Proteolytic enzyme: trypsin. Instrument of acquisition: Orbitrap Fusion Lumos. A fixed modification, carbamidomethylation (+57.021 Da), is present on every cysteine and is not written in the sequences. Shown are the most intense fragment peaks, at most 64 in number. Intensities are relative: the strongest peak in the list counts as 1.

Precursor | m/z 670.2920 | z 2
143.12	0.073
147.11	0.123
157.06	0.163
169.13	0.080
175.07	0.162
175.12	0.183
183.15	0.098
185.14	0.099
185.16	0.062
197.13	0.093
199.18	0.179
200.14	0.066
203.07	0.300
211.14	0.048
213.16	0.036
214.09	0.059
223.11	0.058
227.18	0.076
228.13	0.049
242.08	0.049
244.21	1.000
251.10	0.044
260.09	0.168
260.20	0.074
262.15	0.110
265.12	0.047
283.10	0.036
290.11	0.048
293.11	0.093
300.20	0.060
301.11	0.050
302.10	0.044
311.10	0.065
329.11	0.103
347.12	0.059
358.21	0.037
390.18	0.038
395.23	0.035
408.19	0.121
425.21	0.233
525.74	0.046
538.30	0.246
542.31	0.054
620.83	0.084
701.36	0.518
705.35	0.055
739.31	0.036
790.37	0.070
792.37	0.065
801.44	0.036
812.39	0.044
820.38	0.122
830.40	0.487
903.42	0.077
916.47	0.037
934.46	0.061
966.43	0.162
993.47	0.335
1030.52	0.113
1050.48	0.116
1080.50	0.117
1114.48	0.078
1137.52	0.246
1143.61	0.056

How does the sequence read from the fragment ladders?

Taking the precursor at m/z 670.2920 with its charge of 2+, we get a neutral mass of 1338.569 Da.

Start at 19.018 (water plus a proton) and follow the y series from the C-terminus:
y1 175.12: +156.10 = R
y2 262.15: +87.03 = S
y3 425.21: +163.06 = Y
y4 538.30: +113.09 = L/I
y5 701.36: +163.06 = Y
y6 830.40: +129.04 = E
y7 993.47: +163.07 = Y
y8 1080.50: +87.03 = S
y9 1137.52: +57.02 = G
Step from the last y ion to MH+: 202.06 = a mass that would fit D + S

b series, read from the N-terminus, beginning at a proton (1.007):
b2 203.07: +202.06 = a mass that would fit A + M, or D + S
b3 260.09: +57.02 = G
b4 347.12: +87.03 = S

Result: (202.06 Da)GSYEYLYSR, incomplete where a mass is shown. Mass does not tell L from I, so L stands for either.

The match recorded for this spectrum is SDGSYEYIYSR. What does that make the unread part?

SD weighs 202.059, for the gap of 202.06.
The peptide's calculated mass is 1338.573 Da.

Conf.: secure
Peak identities: 175.07 a2+, 175.12 y1+, 203.07 b2+, 223.11 SY-CO internal, 242.08 b3-H2O+, 251.10 SY internal, 260.09 b3+, 262.15 y2+, 265.12 YE-CO internal, 293.11 YE internal, 329.11 b4-H2O+, 347.12 b4+, 408.19 y3-NH3+, 425.21 y3+, 538.30 y4+, 701.36 y5+, 812.39 y6-H2O+, 830.40 y6+, 993.47 y7+, 1080.50 y8+, 1137.52 y9+